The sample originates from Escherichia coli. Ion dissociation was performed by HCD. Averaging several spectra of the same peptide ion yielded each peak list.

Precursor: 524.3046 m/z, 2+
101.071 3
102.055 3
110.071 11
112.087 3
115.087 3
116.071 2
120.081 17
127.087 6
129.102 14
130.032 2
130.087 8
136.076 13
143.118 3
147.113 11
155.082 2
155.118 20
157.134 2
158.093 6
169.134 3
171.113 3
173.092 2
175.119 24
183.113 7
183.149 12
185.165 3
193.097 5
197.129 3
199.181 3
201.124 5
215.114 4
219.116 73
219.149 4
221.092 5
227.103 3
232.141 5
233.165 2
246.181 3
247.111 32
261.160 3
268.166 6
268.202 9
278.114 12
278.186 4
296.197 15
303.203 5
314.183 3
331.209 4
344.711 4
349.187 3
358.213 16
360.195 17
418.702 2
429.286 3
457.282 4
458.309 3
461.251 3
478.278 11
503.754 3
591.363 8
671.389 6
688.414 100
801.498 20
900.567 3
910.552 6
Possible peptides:
* M(ox)VIPLFVGR (0.99)
PTMs: oxidation on M1; Elemental formula: C49H82N12O11S; Calculated monoisotopic mass: 1046.5947 Da; Matched intensity: 65%; Organism: Escherichia coli; Stretches of unproven order: none
Peak assignments: y6 (688.414), a2 (219.116), b2 (247.111), y1 (175.119), y7 (801.498), b3 (360.195), F immonium (120.081), internal PLF (358.213), b3-CH4SO (296.197), y4 (478.278), y5 (591.363), b2-CH4SO (183.113), y6-NH3 (671.389), y1-NH3 (158.093), y2 (232.141), y2-NH3 (215.114), y6++ (344.711), y3 (331.209), internal PLFV (457.282), R-NH3 immonium (112.087), y3-NH3 (314.183), y8 (900.567), y4-NH3 (461.251), internal LF (261.160), internal LF-CO (233.165)